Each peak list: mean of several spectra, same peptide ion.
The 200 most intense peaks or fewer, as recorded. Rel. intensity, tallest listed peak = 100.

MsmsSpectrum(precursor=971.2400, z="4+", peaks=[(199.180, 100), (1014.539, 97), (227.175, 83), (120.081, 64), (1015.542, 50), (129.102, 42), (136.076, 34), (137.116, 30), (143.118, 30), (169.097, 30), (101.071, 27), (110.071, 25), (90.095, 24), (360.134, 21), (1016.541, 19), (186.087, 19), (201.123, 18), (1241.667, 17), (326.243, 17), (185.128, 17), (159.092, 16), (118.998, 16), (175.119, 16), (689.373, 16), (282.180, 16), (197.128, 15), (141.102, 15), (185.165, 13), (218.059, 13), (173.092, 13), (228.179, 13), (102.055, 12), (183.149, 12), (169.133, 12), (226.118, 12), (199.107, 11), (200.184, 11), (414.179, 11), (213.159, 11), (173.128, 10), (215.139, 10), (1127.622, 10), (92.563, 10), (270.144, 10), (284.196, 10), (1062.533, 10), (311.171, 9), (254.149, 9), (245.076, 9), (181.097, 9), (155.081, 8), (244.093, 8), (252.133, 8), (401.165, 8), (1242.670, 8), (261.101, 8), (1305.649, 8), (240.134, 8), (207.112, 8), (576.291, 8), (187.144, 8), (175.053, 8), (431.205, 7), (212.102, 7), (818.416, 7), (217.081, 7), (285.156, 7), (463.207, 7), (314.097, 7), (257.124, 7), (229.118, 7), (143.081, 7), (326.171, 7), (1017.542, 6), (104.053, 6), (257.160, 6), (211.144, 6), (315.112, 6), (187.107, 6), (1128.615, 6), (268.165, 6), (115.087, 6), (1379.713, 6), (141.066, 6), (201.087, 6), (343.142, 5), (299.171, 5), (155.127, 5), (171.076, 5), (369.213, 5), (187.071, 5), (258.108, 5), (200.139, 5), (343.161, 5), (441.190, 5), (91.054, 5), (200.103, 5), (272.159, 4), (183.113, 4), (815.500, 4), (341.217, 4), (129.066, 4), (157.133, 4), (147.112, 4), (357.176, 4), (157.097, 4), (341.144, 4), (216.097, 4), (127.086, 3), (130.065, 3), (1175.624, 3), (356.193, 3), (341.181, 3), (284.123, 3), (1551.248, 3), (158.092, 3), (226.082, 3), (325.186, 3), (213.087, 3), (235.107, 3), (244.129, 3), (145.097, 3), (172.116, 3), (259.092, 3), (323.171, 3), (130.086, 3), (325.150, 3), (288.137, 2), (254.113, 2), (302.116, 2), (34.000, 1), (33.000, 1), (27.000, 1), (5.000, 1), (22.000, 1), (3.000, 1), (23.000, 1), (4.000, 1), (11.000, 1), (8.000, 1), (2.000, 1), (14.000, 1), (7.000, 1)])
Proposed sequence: IIVACGGAVATSTMAAEEIKELCQNHNIPVELIQC[Carbamidomethyl]R
Conf.: fairly confident, 90%
Close rivals: none
Chemical formula: C164H277N47O53S4
Share of listed intensity explained: 42%
Bonds covered: 10 of 35
From protein: PTS system galactitol-specific EIIB component (gatB, P37188)
Protein positions: 5-40
Protein's organism: Escherichia coli
Assigned peaks: 101.071 = Q immonium | 102.055 = E immonium | 104.053 = M immonium | 110.071 = H immonium | 158.092 = y1-17 | 175.119 = y1 | 186.087 = int GGA | 199.180 = a2 | 200.184 = a2 iso1 | 218.059 = int CGG | 227.175 = b2 | 228.179 = b2 iso1 | 254.149 = int VAT-18 | 272.159 = int VAT | 284.196 = int IVA | 285.156 = int GGAV | 299.171 = int GAVA | 325.186 = int NIP | 326.171 = int PVE | 326.243 = b3 | 401.165 = int AAEE | 463.207 = y3 | 576.291 = y4 | 689.373 = y5 | 818.416 = y6 | 1014.539 = y8 | 1015.542 = y8 iso1 | 1016.541 = y8 iso2 | 1017.542 = y8 iso3 | 1127.622 = y9 | 1128.615 = y9 iso1 | 1241.667 = y10 | 1242.670 = y10 iso1

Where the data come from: The sample was taken from Escherichia coli. MS/MS fragmentation: HCD.